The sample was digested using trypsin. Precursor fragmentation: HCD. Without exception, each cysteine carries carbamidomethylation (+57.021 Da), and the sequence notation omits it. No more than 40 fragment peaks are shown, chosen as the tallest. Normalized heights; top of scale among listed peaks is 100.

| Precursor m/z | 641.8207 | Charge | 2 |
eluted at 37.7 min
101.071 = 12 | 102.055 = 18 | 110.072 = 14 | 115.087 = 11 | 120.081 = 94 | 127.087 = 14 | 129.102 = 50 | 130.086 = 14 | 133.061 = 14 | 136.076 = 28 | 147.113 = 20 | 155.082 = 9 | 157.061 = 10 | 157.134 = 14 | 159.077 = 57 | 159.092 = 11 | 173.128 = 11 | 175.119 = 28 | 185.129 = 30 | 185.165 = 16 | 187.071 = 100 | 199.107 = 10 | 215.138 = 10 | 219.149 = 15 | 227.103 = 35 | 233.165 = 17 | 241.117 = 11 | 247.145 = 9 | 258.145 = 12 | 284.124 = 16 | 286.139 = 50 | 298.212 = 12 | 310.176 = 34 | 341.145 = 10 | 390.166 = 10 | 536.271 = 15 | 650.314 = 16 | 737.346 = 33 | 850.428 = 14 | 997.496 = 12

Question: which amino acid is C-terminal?
Lysine (K).

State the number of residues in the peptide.
The peptide is 12 residues long.

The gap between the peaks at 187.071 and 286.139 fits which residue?
The difference is 99.068, which corresponds to valine (V), residue mass 99.068.

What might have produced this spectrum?
DAVFLSGGPEYK (99%)

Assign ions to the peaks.
102.055 E immonium | 120.081 F immonium | 127.087 int. GP-CO | 129.102 y(1)-H2O | 130.086 y(1)-NH3 | 136.076 Y immonium | 147.113 y(1) | 155.082 int. GP | 159.077 a(2) | 187.071 b(2) | 199.107 int. PE-CO | 219.149 int. VF-CO | 227.103 int. PE | 247.145 int. VF | 258.145 a(3) | 284.124 int. GPE | 286.139 b(3) | 310.176 y(2) | 341.145 int. GGPE | 390.166 int. PEY | 536.271 y(4) | 650.314 y(6) | 737.346 y(7) | 850.428 y(8) | 997.496 y(9)